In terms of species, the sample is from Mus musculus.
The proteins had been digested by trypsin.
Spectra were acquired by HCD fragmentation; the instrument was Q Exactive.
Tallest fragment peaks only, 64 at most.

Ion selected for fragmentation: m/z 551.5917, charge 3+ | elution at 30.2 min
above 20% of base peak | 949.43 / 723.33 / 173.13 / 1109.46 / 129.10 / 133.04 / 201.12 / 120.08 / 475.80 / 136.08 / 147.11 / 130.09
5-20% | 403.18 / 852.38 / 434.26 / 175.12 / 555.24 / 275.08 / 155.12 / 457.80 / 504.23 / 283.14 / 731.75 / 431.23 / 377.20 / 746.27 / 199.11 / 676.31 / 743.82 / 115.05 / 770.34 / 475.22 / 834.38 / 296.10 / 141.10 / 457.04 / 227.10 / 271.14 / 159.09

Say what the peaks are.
{"y1 +K": 147.11, "y4 +SSL": 434.26, "y6 +C(cam)E": 723.33, "y7 +E": 852.38, "y8 +P": 949.43, "y8²⁺": 475.22, "y9 +C(cam)": 1109.46, "y9²⁺": 555.24, "y10²⁺ +K(gg)": 676.31, "y12²⁺ +ST": 770.34, "b2 +LS": 201.12, "y1-H2O": 129.10, "y1-NH3": 130.09, "y7-H2O": 834.38, "a2": 173.13, "PE-CO internal": 199.11, "PE internal": 227.10, "K(gg)C(cam) internal": 403.18, "immonium C(cam)": 133.04}

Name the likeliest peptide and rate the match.
* LSTK(gg)C(cam)PEC(cam)ESSLK (very strong)

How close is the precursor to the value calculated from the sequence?
Calc. m/z 551.5921, error -0.8 ppm.